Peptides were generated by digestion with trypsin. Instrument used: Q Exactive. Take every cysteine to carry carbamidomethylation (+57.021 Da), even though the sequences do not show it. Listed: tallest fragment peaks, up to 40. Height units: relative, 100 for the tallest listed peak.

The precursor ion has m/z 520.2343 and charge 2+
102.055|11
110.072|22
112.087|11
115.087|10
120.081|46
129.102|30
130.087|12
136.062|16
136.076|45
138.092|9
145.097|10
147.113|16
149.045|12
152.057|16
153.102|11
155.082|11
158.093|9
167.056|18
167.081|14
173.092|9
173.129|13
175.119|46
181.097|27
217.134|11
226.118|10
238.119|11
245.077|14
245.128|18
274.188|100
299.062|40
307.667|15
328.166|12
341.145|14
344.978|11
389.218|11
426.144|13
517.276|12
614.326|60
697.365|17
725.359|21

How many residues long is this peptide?
Residue count: 8.

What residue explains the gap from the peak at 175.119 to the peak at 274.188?
Measured gap 99.069 versus residue mass 99.068: a match to valine (V).

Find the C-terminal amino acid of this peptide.
Arginine [R].

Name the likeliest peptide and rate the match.
1) FPT[+79.9663]PQDVR (0.99)

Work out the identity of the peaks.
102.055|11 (none)
110.072|22 (none)
112.087|11 (imm(R-NH3))
115.087|10 (none)
120.081|46 (imm(F))
129.102|30 (none)
130.087|12 (none)
136.062|16 (none)
136.076|45 (none)
138.092|9 (none)
145.097|10 (none)
147.113|16 (none)
149.045|12 (none)
152.057|16 (none)
153.102|11 (none)
155.082|11 (none)
158.093|9 (y1-NH3)
167.056|18 (none)
167.081|14 (none)
173.092|9 (none)
173.129|13 (none)
175.119|46 (y1)
181.097|27 (none)
217.134|11 (a2)
226.118|10 (PQ internal)
238.119|11 (none)
245.077|14 (none)
245.128|18 (b2)
274.188|100 (y2)
299.062|40 (none)
307.667|15 (y5^2)
328.166|12 (b3-H3PO4)
341.145|14 (PQD internal)
344.978|11 (none)
389.218|11 (y3)
426.144|13 (b3)
517.276|12 (y4)
614.326|60 (y5)
697.365|17 (y6-H3PO4)
725.359|21 (none)

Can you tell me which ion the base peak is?
m/z 274.188 is labelled y2, which refers to the last 2 residues (VR), charge 1+.

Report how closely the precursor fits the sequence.
We calculate m/z 520.2341, so the error is +0.5 ppm.

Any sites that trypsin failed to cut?
There are none.